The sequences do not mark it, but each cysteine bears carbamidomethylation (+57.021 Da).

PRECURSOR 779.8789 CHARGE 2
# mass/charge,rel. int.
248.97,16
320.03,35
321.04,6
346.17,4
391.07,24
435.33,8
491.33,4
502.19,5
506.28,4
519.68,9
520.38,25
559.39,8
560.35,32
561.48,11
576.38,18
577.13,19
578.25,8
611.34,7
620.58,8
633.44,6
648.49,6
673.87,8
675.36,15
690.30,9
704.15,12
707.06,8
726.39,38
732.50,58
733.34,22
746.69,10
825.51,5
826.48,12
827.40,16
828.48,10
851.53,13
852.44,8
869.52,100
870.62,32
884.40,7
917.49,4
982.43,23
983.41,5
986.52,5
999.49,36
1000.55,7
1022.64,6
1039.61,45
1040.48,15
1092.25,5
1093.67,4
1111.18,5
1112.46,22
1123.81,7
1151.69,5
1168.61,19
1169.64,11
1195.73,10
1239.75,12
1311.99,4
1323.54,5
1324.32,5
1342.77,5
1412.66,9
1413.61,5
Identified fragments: y3+ +QAK (346.17), y5+ +LT (560.35), y6+ +D (675.36), y7+ +G (732.50), y8+ +H (869.52), y8++ (435.33), y9+ +I (982.43), y10+ +G (1039.61), y11+ +E (1168.61), y12+ +A (1239.75), y12++ (620.58), b2+ +(+27.99)-GY (248.97), b3+ +A (320.03), b4+ +A (391.07), b6+ +EG (577.13), b7+ +I (690.30), b8+ +H (827.40), b9+ +G (884.40), b10+ +D (999.49), b11+ +L (1112.46), b14+ +TQA (1412.66), y8-H2O+ (851.53), y10-NH3+ (1022.64), y11-NH3+ (1151.69), y12-H2O++ (611.34), b5-H2O+ (502.19), b6-H2O+ (559.39), b12-H2O+ (1195.73), b13-H2O+ (1323.54), b5+ or y10++ (520.38), y5+ isotope (561.48), b6+ isotope (578.25), y7+ isotope (733.34), b8+ isotope (828.48), y8-H2O+ isotope (852.44), y8+ isotope (870.62), y9+ isotope (983.41), b10+ isotope (1000.55), y10+ isotope (1040.48), y11+ isotope (1169.64), b14+ isotope (1413.61)
Match: (+27.99)-GYAAEGIHGDLTQAK (0.85)
Modifications: formylation on the N-terminus | Theoretical neutral mass: 1557.7423 Da | Cleavages seen: 12 of 14 | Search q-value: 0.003 | Protein match: DEAD-box ATP-dependent RNA helicase CshA (cshA, P96614) | Taxon: Bacillus subtilis

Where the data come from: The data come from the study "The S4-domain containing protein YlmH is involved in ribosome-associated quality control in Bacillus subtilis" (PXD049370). Species sampled: Bacillus subtilis subsp. subtilis str. 168. The study looks for new ribosome rescue factors in Bacillus subtilis and identifies YlmH as a ribosome-associated quality control factor. Proteomics of anti-FLAG pull-downs (YlmH-FLAG, other tagged proteins and an untagged control) confirmed that YlmH co-purifies with 50S ribosomal subunit proteins. Sample conditions: strain: 168; material: cells; medium: LB; extract: anti-FLAG affinity pull-down, in-gel tryptic digest. For digestion, trypsin was used. Instrument | Q Exactive Plus. Fragment masses are of low resolution, good to about 0.5 m/z.